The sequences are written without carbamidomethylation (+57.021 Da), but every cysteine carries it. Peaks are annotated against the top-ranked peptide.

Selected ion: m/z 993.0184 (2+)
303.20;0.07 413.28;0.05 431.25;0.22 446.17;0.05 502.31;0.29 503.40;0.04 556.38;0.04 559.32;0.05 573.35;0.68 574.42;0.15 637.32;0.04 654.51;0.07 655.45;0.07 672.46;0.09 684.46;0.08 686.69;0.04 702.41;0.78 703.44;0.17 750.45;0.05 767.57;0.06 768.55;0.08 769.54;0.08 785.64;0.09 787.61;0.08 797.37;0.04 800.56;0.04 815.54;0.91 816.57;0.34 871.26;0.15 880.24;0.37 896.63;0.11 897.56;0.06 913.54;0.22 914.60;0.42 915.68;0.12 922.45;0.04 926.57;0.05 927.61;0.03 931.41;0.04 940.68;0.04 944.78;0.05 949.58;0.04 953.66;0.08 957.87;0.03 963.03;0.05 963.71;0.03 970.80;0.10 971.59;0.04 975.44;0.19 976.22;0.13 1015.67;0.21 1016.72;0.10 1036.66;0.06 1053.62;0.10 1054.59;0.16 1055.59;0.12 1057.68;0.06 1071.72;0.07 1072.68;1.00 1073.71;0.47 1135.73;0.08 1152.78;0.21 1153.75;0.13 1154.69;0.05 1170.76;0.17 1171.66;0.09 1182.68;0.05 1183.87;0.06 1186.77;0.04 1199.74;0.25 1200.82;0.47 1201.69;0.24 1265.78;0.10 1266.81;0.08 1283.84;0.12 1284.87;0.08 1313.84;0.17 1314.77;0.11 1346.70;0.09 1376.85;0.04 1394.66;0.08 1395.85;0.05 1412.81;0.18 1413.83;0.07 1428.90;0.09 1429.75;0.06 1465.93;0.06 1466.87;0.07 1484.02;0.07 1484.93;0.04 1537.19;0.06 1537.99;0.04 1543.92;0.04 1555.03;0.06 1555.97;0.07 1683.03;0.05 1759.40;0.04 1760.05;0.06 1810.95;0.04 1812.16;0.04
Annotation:
- y2 +QR, 303.20
- y3 +Q, 431.25
- y4 +A, 502.31
- y5 +A, 573.35
- y6 +E, 702.41
- y7 +L, 815.54
- y8 +V, 914.60
- y9 +T, 1015.67
- y10 +G, 1072.68
- y11 +Q, 1200.82
- y12 +L, 1313.84
- y13 +D, 1428.90
- y16^2 +TDN, 880.24
- b6, 672.46
- b7 +L, 785.64
- b8 +Q, 913.54
- b10 +GT, 1071.72
- b11 +V, 1170.76
- b12 +L, 1283.84
- b13 +E, 1412.81
- b15 +AA, 1555.03
- b16 +Q, 1683.03
- b17 +Q, 1810.95
- y3-H2O, 413.28
- y5-NH3, 556.38
- y6-H2O, 684.46
- y11-H2O, 1182.68
- b6-H2O, 654.51
- b7-H2O, 767.57
- b7-NH3, 768.55
- b10-H2O, 1053.62
- b10-NH3, 1054.59
- b11-H2O, 1152.78
- b12-H2O, 1265.78
- b14-H2O, 1465.93
- b14-NH3, 1466.87
- y8-H2O or b8-NH3, 896.63
- y4 13C, 503.40
- y5 13C, 574.42
- y6 13C, 703.44
- y7 13C, 816.57
- y8 13C, 915.68
- y9 13C, 1016.72
- y10 13C, 1073.71
- b11-H2O 13C, 1153.75
- b11 13C, 1171.66
- y11 13C, 1201.69
- b12 13C, 1284.87
- y12 13C, 1314.77
- b13 13C, 1413.83
- y13 13C, 1429.75
- b15 13C, 1555.97
Proposed peptide: IITDNDLQGTVLEAAQQR (almost certain, 99%)
Modified residues: none | Molecular formula: C83H141N25O31 | Explained intensity: 77% | Backbone bonds with an ion: 14 of 17 | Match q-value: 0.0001 | Precursor neutral mass: 1984.022 Da | Order not fixed by the main ion series: T3-N5

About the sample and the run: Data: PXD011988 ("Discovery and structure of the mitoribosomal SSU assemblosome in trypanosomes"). Sample from Trypanosoma brucei brucei TREU927. enzyme=trypsin. Which instrument? LTQ Orbitrap Elite. Low-resolution MS/MS; allow 0.5 m/z on fragment masses.